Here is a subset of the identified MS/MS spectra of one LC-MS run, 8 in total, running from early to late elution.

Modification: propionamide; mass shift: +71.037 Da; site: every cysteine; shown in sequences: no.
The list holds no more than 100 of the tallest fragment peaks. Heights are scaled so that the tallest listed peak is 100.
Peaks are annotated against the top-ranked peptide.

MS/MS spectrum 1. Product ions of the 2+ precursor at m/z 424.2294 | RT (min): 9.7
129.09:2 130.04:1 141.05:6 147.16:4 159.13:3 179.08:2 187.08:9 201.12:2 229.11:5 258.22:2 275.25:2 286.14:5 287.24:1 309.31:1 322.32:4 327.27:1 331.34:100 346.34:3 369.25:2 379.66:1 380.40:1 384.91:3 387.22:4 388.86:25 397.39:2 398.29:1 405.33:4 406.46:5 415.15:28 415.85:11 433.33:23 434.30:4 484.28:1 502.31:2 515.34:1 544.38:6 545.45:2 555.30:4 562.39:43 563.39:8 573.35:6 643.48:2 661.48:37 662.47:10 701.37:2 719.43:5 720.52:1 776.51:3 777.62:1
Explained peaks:
y1 147.16
a2 159.13
b2 187.08
y2 275.25
b3 286.14
y6++ 331.34
y3 346.34
a4 387.22
y7++ 388.86
y4 433.33
y4 isotope 434.30
b5 502.31
y5-H2O 544.38
y5-H2O isotope 545.45
b6-H2O 555.30
y5 562.39
y5 isotope 563.39
b6 573.35
y6 661.48
y6 isotope 662.47
b7 701.37
y7 776.51
y7 isotope 777.62
ID: ADVESAKK
Chance of being right: 99%
Mods: none

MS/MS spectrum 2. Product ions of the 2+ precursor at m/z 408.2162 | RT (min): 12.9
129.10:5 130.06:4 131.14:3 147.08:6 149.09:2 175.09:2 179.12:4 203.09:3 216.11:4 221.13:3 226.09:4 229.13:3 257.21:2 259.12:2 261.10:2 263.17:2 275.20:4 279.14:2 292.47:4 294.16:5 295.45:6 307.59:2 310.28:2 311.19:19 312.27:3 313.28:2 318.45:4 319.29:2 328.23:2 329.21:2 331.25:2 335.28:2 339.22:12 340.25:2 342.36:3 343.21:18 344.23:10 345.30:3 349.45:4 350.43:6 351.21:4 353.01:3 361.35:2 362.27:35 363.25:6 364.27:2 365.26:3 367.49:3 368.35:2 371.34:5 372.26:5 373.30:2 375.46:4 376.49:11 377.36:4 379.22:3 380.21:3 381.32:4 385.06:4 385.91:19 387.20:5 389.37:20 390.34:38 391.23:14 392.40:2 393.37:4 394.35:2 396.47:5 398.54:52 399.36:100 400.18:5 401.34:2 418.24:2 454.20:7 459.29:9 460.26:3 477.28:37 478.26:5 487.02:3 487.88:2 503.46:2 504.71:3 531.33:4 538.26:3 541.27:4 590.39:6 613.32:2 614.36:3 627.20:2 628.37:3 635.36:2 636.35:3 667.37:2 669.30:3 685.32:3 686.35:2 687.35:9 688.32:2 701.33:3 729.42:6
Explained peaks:
y1 147.08
b2 226.09
y2 275.20
a3 311.19
b3 339.22
y3 362.27
y3 isotope 363.25
p-H2O++ 399.36
b4 454.20
y4-H2O 459.29
y4 477.28
y4 isotope 478.26
b5 541.27
y5 590.39
b6 669.30
y6-NH3 687.35
y6-NH3 isotope 688.32
ID: [-17.0265]-QNIDSKK
Chance of being right: 99%
Mods: cyclisation to pyroglutamate on the N-terminus

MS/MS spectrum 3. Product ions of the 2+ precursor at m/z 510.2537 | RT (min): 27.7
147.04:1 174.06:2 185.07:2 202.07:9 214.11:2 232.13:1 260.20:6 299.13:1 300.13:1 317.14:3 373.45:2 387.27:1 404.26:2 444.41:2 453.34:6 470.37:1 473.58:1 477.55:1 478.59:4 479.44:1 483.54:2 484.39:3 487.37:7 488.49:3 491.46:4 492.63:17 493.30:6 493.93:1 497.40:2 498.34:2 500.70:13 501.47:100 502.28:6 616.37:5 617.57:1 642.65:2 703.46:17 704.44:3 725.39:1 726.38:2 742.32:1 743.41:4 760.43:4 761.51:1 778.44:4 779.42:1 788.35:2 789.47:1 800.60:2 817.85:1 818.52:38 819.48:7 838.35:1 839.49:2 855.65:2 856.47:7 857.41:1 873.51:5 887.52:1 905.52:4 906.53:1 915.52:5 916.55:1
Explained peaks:
a2 174.06
b2 202.07
y2 260.20
b3 317.14
y8++ 453.34
y4 487.37
p-H2O++ 501.47
y5 616.37
y5 isotope 617.57
y6 703.46
y6 isotope 704.44
b7-NH3 743.41
b7 760.43
b7 isotope 761.51
y7 818.52
y7 isotope 819.48
b8-NH3 856.47
b8-NH3 isotope 857.41
b8 873.51
y8 905.52
y8 isotope 906.53
ID: NSDSENILK
Chance of being right: 99%
Mods: none

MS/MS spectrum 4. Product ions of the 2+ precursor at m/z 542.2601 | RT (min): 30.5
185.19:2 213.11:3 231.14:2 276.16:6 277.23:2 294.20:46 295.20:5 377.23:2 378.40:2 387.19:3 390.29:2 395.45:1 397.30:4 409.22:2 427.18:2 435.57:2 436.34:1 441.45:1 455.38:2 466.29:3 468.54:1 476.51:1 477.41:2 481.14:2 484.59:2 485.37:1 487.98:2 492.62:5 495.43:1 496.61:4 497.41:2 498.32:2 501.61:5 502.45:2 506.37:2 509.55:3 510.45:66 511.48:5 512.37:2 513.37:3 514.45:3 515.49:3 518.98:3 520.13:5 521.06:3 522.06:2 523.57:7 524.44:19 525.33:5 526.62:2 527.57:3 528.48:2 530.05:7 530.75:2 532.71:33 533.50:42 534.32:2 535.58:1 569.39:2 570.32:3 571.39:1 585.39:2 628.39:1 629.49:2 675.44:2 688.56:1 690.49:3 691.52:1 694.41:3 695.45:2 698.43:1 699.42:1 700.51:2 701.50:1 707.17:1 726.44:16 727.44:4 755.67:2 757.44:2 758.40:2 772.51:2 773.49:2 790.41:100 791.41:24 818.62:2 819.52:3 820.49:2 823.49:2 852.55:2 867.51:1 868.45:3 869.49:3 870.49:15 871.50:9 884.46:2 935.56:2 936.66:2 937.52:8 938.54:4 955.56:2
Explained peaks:
y2-H2O 276.16
y2 294.20
b3 390.29
p-H2O++ 533.50
b5 675.44
y5 694.41
b6 790.41
b6 isotope 791.41
y6 823.49
b7 937.52
b7 isotope 938.54
ID: M[+15.9949]LEREDFK
Chance of being right: 99%
Mods: oxidation on M1

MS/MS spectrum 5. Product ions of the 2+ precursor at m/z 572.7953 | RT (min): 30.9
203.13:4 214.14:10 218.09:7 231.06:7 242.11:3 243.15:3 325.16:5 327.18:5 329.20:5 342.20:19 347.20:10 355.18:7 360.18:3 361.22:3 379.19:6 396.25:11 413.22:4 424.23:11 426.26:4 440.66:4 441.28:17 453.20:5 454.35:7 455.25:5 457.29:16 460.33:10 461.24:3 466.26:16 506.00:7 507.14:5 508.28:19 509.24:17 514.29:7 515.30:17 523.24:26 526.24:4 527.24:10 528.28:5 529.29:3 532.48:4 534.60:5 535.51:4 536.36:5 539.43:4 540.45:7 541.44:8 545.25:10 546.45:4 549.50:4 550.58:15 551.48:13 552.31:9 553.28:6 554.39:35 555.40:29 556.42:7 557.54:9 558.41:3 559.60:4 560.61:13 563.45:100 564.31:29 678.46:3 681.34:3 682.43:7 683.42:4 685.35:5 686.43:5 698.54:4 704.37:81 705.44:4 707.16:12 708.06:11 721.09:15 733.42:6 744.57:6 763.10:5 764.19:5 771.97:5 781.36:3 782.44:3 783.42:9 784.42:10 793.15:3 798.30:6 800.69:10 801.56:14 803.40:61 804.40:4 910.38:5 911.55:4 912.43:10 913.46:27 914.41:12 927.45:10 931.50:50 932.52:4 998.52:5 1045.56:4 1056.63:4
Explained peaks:
b2 214.14
y2 218.09
b3-NH3 325.16
y3-H2O 329.20
b3 342.20
y3 347.20
a4 413.22
b4-NH3 424.23
b4 441.28
y4 460.33
y4 isotope 461.24
y8++ 466.26
y9++ 523.24
p-H2O++ 563.45
b6 685.35
y6-H2O 686.43
y6 704.37
y6 isotope 705.44
b7-NH3 781.36
y7 803.40
y7 isotope 804.40
b8-NH3 910.38
y8-H2O 913.46
y8-H2O isotope 914.41
b8 927.45
y8 931.50
y8 isotope 932.52
b9 998.52
y9 1045.56
ID: VNQVEDLEAK
Chance of being right: 99%
Mods: none

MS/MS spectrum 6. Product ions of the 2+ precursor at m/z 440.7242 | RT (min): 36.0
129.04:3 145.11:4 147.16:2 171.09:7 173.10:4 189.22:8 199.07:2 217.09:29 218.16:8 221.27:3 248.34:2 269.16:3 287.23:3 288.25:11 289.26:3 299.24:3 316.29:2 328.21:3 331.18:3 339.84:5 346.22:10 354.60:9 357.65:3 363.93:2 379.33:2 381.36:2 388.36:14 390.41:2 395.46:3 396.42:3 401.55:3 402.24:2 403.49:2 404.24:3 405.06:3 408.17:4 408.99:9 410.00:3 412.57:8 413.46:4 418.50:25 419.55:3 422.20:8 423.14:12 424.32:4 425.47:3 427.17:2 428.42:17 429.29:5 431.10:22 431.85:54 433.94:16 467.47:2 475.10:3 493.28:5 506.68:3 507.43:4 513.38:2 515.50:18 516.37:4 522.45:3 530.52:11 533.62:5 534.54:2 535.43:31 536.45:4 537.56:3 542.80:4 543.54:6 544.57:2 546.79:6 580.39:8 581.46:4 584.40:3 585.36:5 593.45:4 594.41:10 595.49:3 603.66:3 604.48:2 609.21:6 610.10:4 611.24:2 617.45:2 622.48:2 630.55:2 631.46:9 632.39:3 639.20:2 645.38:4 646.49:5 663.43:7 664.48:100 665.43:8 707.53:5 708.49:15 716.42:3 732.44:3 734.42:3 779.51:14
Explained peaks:
y1 147.16
a2 189.22
b2 217.09
b3-H2O 328.21
b3 346.22
y4 388.36
p-H2O++ 431.85
b4 493.28
y5 535.43
y5 isotope 536.45
b6-H2O 645.38
y6-H2O 646.49
b6 663.43
y6 664.48
y6 isotope 665.43
b7-H2O 716.42
b7 734.42
y7 779.51
ID: TDEFGIAK
Chance of being right: 99%
Mods: none

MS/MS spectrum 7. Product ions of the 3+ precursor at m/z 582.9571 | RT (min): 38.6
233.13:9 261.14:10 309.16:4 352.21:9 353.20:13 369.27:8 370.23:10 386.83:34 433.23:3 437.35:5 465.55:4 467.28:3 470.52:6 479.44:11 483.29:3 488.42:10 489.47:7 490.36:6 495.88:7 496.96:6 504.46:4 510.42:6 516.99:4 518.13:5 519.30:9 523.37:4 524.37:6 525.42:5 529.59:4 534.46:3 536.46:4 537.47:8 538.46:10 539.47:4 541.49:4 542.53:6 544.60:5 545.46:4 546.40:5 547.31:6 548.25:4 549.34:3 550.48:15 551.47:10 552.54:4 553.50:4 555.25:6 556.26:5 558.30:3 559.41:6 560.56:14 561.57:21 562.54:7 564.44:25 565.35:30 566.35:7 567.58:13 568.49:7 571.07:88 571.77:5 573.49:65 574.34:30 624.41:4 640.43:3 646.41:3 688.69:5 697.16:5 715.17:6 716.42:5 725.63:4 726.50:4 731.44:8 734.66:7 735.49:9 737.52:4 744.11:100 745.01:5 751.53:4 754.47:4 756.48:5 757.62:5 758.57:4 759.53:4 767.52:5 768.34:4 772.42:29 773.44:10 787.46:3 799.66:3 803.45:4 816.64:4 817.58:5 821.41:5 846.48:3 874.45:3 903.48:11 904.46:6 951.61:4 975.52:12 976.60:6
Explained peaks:
a2 233.13
b2 261.14
y7++ 386.83
b9-H2O++ 479.44
b9++ 488.42
y5 561.57
y5 isotope 562.54
y14++ 744.11
y7 772.42
y7 isotope 773.44
b7 787.46
b8 874.45
b9 975.52
b9 isotope 976.60
ID: IFPKGDESTPNEDGLK
Chance of being right: 98%
Mods: none

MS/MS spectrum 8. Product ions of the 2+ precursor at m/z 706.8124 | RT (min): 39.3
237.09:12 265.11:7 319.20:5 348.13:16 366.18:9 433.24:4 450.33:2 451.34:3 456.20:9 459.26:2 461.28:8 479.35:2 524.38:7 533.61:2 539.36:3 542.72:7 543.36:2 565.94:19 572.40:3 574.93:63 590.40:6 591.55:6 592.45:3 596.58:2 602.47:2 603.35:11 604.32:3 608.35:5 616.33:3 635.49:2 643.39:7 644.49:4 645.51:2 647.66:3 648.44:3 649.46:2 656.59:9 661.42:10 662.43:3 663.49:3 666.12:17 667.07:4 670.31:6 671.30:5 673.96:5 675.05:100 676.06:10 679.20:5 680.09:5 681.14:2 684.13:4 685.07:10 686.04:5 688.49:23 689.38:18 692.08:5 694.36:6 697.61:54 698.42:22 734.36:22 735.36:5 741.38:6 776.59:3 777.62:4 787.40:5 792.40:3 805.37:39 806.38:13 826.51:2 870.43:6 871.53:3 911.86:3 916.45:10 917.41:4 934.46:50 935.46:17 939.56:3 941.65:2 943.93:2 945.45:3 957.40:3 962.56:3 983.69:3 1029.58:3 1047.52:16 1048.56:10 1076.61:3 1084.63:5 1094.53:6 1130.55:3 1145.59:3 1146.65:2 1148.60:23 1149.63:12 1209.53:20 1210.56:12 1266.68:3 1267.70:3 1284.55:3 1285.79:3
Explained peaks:
a2 237.09
b2 265.11
y3 319.20
b3-H2O 348.13
b3 366.18
a4 451.34
y4 456.20
b4-H2O 461.28
b4 479.35
y10-H2O++ 565.94
y10++ 574.93
b5-H2O 590.40
y5 603.35
y5 isotope 604.32
b5 608.35
y11++ 656.59
b6-H2O 661.42
b6-H2O isotope 662.43
p-H2O++ 697.61
y6 734.36
y6 isotope 735.36
y7-H2O 787.40
b7-H2O 792.40
y7 805.37
y7 isotope 806.38
y8-H2O 916.45
y8 934.46
y8 isotope 935.46
b8 957.40
y9-H2O 1029.58
y9 1047.52
y9 isotope 1048.56
b9-H2O 1076.61
b9 1094.53
y10-H2O 1130.55
y10 1148.60
y10 isotope 1149.63
b10 1209.53
b10 isotope 1210.56
b11 1266.68
ID: TYTIEAMM[+15.9949]HDGK
Chance of being right: 95%
Lower-ranked matches: TYTIEAM[+15.9949]MHDGK (5%)
Mods: oxidation on M8

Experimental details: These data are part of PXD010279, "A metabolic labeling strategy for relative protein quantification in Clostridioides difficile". This sample is of Clostridioides difficile 630 origin. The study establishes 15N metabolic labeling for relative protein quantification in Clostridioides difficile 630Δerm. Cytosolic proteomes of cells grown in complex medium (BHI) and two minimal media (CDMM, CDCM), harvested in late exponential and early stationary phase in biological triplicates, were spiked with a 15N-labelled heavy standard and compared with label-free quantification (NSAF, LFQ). Digest: trypsin. Spectra were acquired by CID fragmentation; the instrument was LTQ Orbitrap Velos. Fragments were measured at unit resolution, so match them within 0.5 m/z.